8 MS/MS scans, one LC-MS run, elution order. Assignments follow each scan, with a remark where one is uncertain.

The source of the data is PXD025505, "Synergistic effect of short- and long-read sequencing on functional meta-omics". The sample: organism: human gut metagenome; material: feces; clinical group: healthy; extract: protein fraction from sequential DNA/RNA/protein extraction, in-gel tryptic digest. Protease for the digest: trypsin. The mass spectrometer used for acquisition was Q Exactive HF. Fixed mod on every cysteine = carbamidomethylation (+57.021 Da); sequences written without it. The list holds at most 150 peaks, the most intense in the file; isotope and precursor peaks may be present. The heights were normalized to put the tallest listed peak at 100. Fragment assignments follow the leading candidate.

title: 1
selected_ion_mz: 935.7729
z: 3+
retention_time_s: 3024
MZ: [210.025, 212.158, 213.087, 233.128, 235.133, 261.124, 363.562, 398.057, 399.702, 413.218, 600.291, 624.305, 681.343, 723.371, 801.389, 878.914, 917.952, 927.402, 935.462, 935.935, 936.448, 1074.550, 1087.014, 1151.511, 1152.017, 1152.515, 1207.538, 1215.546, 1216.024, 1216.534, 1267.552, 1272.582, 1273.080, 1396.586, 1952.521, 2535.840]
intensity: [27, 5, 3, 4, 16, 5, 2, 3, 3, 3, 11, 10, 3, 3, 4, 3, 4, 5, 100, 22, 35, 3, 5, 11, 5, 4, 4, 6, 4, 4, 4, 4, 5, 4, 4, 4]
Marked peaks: y3+ at 413.218, y5+ at 624.305, y6+ at 723.371, y18++ at 1087.014, y19++ at 1151.511, y20++ at 1216.024, y21++ at 1272.582, b2+ at 261.124, b9-NH3+ at 1207.538, a2+ at 233.128, y19++ isotope at 1152.017, y19++ 2nd isotope at 1152.515, y20++ isotope at 1216.534, y21++ isotope at 1273.080
Leading candidate: YPIEEYCLRPTQVDSN(+0.98)DVPNHEK via the M+1 peak
Confidence: favoured
Other contenders: YPIEEYCLRPTQ(+0.98)VDSNDVPNHEK via the M+1 peak - outside chance

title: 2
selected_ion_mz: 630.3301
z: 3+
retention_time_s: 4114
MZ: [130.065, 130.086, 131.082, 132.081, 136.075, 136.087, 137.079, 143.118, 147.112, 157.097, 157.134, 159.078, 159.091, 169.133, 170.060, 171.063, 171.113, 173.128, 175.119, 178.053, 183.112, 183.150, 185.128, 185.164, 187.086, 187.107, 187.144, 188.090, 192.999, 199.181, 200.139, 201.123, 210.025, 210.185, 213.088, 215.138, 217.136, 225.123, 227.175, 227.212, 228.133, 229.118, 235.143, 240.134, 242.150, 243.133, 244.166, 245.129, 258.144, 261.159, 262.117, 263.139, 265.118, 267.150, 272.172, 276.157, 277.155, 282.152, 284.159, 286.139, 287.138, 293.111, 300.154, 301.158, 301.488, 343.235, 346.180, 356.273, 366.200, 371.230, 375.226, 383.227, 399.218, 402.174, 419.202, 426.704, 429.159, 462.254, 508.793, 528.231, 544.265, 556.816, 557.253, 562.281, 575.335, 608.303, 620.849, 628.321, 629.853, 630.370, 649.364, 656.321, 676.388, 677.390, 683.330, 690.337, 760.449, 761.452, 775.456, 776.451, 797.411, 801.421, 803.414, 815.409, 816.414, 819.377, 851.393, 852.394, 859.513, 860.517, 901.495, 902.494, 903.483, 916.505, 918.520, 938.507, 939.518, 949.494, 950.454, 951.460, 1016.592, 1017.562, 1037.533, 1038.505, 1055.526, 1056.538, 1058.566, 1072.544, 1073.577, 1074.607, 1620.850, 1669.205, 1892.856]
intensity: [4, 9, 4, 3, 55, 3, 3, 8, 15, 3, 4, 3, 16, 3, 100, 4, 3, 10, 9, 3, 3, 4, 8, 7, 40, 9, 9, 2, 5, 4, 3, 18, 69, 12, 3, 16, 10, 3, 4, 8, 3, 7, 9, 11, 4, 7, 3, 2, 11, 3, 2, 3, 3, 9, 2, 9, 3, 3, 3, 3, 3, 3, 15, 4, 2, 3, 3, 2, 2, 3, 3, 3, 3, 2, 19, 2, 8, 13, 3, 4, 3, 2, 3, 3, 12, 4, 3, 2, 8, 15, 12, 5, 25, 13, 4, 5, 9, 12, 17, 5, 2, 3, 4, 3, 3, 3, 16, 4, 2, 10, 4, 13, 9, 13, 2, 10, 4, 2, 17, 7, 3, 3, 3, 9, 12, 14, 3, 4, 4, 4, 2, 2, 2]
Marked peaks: y1+ at 147.112, y2+ at 276.157, y3+ at 375.226, y4+ at 462.254, y5+ at 575.335, y6+ at 676.388, y7+ at 775.456, y8+ at 938.507, y14++ at 797.411, b7+ at 851.393, b8+ at 950.454, y1-NH3+ at 130.086, y2-H2O+ at 258.144, a2+ at 267.150, int PDTD at 429.159, int PDTDV at 528.231, immonium Y at 136.075, immonium Y isotope at 137.079, y6+ isotope at 677.390, b7+ isotope at 852.394, y8+ isotope at 939.518, b8+ isotope at 951.460
Leading candidate: FFKPDTDVYVTLSVEK via the M+1 peak
Confidence: secure
Other contenders: nothing close
Calculated monoisotopic mass: 1886.9666 Da
Order taken from the database: K3-D7

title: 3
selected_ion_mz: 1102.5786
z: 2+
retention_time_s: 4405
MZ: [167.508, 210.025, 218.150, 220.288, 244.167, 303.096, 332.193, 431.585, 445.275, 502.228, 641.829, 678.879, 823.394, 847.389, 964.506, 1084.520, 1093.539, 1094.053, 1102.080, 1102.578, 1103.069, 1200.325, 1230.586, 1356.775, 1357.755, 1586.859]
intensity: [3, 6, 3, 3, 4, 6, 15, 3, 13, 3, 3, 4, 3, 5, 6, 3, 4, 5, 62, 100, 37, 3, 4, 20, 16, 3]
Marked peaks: y2+ at 218.150, y4+ at 332.193, y5+ at 445.275, y13+ at 1356.775, y13++ at 678.879, b8+ at 847.389, b15++ at 823.394, b5-NH3+ at 502.228, prec-NH3++ at 1093.539, prec++ at 1102.080, prec++ isotope at 1102.578
Leading candidate: YLGNAVNDPERPFTAILGGAK via the M+1 peak
Confidence: probable
Other contenders: nothing close
Calculated monoisotopic mass: 2202.1433 Da
Order taken from the database: Y1-D8, P9-A15, A20-K21

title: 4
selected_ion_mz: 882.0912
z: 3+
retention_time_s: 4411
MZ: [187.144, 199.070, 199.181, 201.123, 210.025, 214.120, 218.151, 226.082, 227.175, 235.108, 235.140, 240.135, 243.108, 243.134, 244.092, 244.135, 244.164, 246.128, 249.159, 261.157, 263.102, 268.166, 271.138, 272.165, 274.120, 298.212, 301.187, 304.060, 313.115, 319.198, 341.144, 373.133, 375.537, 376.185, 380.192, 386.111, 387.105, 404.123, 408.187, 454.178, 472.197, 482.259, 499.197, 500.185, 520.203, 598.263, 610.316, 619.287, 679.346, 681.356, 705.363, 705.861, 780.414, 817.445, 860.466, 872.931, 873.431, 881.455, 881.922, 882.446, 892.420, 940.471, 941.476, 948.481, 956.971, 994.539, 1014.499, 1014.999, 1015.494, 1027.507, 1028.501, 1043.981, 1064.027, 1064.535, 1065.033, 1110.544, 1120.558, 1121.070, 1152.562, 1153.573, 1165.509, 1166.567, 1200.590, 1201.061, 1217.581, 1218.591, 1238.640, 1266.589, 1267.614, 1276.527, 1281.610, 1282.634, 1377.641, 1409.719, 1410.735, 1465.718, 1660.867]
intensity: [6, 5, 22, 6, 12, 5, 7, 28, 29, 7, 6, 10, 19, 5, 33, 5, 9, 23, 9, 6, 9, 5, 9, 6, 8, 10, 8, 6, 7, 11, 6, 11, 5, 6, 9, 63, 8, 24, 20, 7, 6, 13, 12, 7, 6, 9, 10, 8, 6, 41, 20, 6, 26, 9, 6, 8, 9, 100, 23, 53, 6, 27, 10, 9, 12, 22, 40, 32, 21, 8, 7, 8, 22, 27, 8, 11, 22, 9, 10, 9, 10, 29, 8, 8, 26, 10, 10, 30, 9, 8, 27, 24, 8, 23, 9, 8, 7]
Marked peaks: y2+ at 218.151, y3+ at 319.198, y4+ at 482.259, y5+ at 610.316, y6+ at 681.356, y7+ at 780.414, y9+ at 994.539, y12+ at 1281.610, y13+ at 1409.719, y13++ at 705.363, y17++ at 956.971, y18++ at 1014.499, y19++ at 1064.027, y20++ at 1120.558, y21++ at 1200.590, b2+ at 244.092, b3+ at 404.123, y2-NH3+ at 201.123, y3-H2O+ at 301.187, y17-NH3++ at 948.481, b2-H2O+ at 226.082, b3-H2O+ at 386.111, b4-H2O+ at 499.197, b4-NH3+ at 500.185, b5-H2O+ at 598.263, int CL-CO at 246.128, int CL at 274.120, int DQE at 373.133, int EFV at 376.185, int DQEF at 520.203, y13++ isotope at 705.861, y18++ isotope at 1014.999, y18++ 2nd isotope at 1015.494, y19++ isotope at 1064.535, y19++ 2nd isotope at 1065.033
Leading candidate: ENCLVDQEFVKDGDLTVAQYTAK via the M+1 peak
Confidence: secure
Other contenders: nothing close
Calculated monoisotopic mass: 2642.2534 Da
Order taken from the database: E1-N2, Q7-V10, D12-D14, L15-T16, A22-K23

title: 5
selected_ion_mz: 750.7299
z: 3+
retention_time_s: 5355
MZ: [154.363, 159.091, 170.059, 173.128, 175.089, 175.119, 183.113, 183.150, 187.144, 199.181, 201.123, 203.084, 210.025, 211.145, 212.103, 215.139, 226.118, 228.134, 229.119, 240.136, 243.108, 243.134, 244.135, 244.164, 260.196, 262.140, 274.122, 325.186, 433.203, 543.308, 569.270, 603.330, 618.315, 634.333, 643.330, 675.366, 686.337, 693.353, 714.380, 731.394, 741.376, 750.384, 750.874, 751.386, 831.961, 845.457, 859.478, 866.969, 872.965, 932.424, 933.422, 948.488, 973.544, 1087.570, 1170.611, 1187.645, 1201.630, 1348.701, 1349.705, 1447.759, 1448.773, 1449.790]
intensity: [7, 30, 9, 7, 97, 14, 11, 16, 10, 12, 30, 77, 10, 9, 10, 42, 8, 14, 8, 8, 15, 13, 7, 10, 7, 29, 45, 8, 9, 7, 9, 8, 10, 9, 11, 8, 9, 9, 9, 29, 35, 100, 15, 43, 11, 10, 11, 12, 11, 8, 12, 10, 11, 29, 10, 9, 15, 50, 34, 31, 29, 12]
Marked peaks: y2+ at 262.140, y5+ at 603.330, y6+ at 731.394, y7+ at 859.478, y9+ at 1087.570, y10+ at 1201.630, y11+ at 1348.701, y12+ at 1447.759, y15++ at 866.969, b2+ at 203.084, b3+ at 274.122, y6-NH3+ at 714.380, a2+ at 175.089, int TI-CO at 187.144, int TI at 215.139, int ANG at 243.108, int EL at 243.134, y11+ isotope at 1349.705, y12+ isotope at 1448.773
Leading candidate: AMAANGATIVFNDIKQELVDK via the M+2 peak
Confidence: probable
Other contenders: AMAAN(+0.98)GATIVFNDIKQELVDK via the M+1 peak - outside chance
Deamidation and a 13C precursor both add about 1 Da.
Calculated monoisotopic mass: 2247.1569 Da
Order taken from the database: A1-M2, A4-G6, A7-I9, D13-I14, E17-V19, D20-K21

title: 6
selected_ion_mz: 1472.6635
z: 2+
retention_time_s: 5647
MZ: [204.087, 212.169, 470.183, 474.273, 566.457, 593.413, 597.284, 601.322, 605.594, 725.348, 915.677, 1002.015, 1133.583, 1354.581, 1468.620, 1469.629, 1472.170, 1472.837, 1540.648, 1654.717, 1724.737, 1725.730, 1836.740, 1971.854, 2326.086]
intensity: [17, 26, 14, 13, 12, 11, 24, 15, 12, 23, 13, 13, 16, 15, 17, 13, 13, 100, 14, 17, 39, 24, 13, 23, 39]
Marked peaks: y5+ at 597.284, y7+ at 725.348, y12+ at 1354.581, y13+ at 1468.620, y16+ at 1724.737, y13+ isotope at 1469.629, y16+ isotope at 1725.730
Leading candidate: MDGDSLPVSAFVANANGEWEQGASAYEK via the M+1 peak
Confidence: uncertain
Other contenders: nothing close

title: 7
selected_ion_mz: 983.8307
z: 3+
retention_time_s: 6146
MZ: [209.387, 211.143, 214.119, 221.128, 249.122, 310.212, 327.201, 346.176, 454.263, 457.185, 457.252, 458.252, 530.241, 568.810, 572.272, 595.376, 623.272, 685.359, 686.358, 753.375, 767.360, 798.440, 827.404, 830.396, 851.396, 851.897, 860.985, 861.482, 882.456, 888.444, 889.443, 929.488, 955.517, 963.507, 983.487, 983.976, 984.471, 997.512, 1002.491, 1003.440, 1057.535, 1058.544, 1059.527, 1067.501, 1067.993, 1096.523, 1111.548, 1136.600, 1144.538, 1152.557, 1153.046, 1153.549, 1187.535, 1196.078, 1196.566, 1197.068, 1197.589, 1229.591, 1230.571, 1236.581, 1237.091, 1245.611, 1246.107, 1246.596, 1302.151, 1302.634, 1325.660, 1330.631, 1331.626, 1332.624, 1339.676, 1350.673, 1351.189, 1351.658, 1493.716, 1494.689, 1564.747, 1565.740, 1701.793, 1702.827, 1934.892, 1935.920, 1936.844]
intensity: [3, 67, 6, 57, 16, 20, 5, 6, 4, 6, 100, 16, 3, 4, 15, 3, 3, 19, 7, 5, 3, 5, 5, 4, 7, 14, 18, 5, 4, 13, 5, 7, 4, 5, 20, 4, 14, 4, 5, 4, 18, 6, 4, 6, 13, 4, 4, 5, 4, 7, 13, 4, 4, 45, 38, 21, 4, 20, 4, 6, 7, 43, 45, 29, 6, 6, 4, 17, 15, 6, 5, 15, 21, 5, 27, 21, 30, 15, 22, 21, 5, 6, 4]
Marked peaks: y4+ at 457.252, y5+ at 572.272, y6+ at 685.359, y7+ at 798.440, y8+ at 929.488, y9+ at 1057.535, y11+ at 1229.591, y12+ at 1330.631, y13+ at 1493.716, y14+ at 1564.747, y15+ at 1701.793, y15++ at 851.396, y19++ at 1067.501, y21++ at 1152.557, y22++ at 1196.078, y23++ at 1245.611, y24++ at 1302.151, y25++ at 1350.673, b2+ at 249.122, b3+ at 346.176, y22-NH3++ at 1187.535, y23-H2O++ at 1236.581, a2+ at 221.128, prec+++ at 983.487, int PI at 211.143, int PIV at 310.212, int PIVSG at 454.263, y4+ isotope at 458.252, y6+ isotope at 686.358, y15++ isotope at 851.897, y9+ isotope at 1058.544, y23-H2O++ isotope at 1237.091, y23++ isotope at 1246.107, y12+ isotope at 1331.626, y12+ 2nd isotope at 1332.624, y14+ isotope at 1565.740
Leading candidate: TFPIVSGIMTTVHAYTGDQMILDGPQR via the M+1 peak
Confidence: secure
Other contenders: nothing close
Calculated monoisotopic mass: 2947.4572 Da
Order taken from the database: T1-F2, G7-I8, M9-V12, G17-D18, G24-R27

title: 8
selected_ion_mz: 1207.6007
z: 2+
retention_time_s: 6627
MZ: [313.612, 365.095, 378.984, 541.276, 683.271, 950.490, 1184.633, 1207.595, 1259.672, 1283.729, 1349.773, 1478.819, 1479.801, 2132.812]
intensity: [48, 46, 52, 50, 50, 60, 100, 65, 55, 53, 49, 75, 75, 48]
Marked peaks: y5+ at 541.276, y13+ at 1349.773, y14+ at 1478.819, y9-NH3+ at 950.490
Leading candidate: TMTGSDQDVEGLIVELLANHTIG via the M+1 peak
Confidence: uncertain
Other contenders: nothing close